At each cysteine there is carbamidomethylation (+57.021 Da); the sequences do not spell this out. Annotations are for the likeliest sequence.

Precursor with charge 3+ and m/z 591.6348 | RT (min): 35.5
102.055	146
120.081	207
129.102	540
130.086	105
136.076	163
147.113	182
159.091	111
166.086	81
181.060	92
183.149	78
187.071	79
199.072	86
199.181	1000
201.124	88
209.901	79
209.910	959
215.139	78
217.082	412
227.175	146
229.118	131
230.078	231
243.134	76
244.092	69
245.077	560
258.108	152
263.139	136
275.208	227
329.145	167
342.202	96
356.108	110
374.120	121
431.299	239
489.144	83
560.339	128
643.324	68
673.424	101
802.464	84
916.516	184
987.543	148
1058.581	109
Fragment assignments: imm E 102.06, y1-H2O 129.10, y1-NH3 130.09, y1 147.11, a2 199.18, b2 227.18, int(DAA) 258.11, y2 275.21, b3 342.20, int(DEE-H2O) 356.11, int(DEE) 374.12, y4 431.30, int(DEED) 489.14, y5 560.34, y12-NH3++ 643.32, y6 673.42, y7 802.46, y8 916.52, y9 987.54, y10 1058.58
Sequence: LLDEEDAANELEGVKK
Estimated confidence: 99%
Other contenders: none in contention
Elemental formula: C75H125N19O30; Theoretical neutral mass: 1771.8840 Da; Precursor error: -0.8 ppm; Backbone bonds with an ion: 11 of 15

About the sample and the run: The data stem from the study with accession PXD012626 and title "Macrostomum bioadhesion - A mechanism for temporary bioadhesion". The sample derives from Macrostomum lignano. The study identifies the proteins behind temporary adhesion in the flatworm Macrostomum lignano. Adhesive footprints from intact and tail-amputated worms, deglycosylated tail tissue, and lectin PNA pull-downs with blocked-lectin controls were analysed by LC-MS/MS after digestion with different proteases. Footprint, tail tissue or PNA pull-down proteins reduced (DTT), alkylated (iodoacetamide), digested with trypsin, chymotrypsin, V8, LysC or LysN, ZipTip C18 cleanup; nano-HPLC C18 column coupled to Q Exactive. Conditions of this sample: strain: DV1. The digesting enzyme was trypsin. The instrument was Q Exactive, and the fragmentation method was HCD.